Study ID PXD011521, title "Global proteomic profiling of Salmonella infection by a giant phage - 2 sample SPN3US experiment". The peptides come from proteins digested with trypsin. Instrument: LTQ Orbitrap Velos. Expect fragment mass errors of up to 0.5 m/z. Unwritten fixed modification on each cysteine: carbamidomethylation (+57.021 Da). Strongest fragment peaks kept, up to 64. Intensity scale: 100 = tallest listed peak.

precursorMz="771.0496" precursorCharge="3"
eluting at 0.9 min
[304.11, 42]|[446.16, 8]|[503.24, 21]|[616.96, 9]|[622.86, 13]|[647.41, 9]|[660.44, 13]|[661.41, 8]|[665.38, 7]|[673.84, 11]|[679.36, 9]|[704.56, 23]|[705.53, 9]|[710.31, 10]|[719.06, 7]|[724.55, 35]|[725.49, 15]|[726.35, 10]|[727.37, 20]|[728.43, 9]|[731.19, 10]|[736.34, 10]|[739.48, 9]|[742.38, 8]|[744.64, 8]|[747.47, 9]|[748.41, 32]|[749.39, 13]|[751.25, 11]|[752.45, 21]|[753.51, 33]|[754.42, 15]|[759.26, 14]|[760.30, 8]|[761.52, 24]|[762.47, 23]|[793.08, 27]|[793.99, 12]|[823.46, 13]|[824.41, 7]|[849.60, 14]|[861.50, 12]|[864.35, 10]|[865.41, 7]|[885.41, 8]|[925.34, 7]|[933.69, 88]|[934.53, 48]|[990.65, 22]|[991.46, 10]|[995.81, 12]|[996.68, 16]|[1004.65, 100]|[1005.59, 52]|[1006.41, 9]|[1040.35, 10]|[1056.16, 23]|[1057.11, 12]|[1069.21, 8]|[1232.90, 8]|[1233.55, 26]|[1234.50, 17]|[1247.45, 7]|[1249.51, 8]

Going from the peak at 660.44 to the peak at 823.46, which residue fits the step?
Gap: 163.02 | Match: tyrosine (Y) | Residue mass: 163.06

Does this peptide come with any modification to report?
The answer is no.

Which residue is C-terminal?
The residue is arginine (R).

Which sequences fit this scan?
AEMNPALHPGQSAAIYLKDER
Match probability: 99%
Other candidates: none

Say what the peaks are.
304.11 -> y2 | 446.16 -> b4 | 622.86 -> y17+++ | 647.41 -> y11++ | 660.44 -> y5 | 679.36 -> b14-H2O++ | 704.56 -> y19+++ | 710.31 -> b7-NH3 | 724.55 -> y13++ | 727.37 -> b7 | 728.43 -> b7 isotope | 747.47 -> y20+++ | 793.08 -> y14++ | 823.46 -> y6 | 824.41 -> y6 isotope | 849.60 -> y15++ | 864.35 -> b8 | 885.41 -> y16++ | 933.69 -> y17++ | 990.65 -> y18++ | 1004.65 -> b19++ | 1056.16 -> y19++ | 1069.21 -> b20++ | 1233.55 -> b12 | 1234.50 -> b12 isotope

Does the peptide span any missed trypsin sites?
The number of missed sites is 1: after K18.

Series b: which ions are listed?
b4, b7, b8, b12, b19 and b20.

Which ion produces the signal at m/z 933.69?
m/z 933.69 is due to y17++, that is, the last 17 residues (PALHPGQSAAIYLKDER), charge 2+.

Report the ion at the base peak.
The peak at m/z 1004.65 comes from b19++, that is, the first 19 residues (AEMNPALHPGQSAAIYLKD), charge 2+.